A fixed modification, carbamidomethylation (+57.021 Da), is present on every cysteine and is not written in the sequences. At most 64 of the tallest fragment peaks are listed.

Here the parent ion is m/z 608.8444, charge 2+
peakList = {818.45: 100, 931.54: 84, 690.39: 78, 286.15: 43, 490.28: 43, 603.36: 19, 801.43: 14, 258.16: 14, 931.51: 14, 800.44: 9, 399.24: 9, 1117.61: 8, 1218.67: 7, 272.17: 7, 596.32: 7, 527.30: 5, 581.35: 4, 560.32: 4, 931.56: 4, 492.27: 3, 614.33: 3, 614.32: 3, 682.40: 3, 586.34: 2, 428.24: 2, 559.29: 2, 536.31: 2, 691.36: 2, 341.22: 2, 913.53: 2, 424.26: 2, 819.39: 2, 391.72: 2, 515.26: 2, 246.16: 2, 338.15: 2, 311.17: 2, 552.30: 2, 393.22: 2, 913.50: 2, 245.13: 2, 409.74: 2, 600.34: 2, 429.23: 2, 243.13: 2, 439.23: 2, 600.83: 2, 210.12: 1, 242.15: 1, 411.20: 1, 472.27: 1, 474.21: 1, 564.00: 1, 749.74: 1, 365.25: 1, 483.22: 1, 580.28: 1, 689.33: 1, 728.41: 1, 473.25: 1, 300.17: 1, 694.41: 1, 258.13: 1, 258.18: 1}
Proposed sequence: VWIQSLPFAR
Certainty: 0.99
Modifications: none | Monoisotopic mass: 1215.6764 Da | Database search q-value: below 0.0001 | Protein's organism: Caulobacter vibrioides | Precursor neutral mass: 1215.674 Da | Stretches of unproven order: A9-R10
Identified fragments:
242.15: internal-IQ
246.16: y2
258.16: a2
272.17: internal-WI-CO
286.15: b2
300.17: internal-WI
393.22: y3
399.24: b3
409.74: y7++
472.27: y4-H2O
473.25: y4-NH3
490.28: y4
515.26: internal-WIQS
527.30: b4
586.34: y5-NH3
596.32: b5-H2O
600.34: parent-NH3++
603.36: y5
614.33: b5
690.39: y6
800.44: y7-H2O
801.43: y7-NH3
818.45: y7
913.53: y8-H2O
931.54: y8
1117.61: y9

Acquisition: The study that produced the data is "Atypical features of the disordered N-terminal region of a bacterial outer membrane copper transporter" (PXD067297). The origin of the sample is Caulobacter vibrioides NA1000. Sample conditions: strain: NA1000; medium: PYE. Proteins were subjected to digestion with trypsin. Spectra from timsTOF Pro.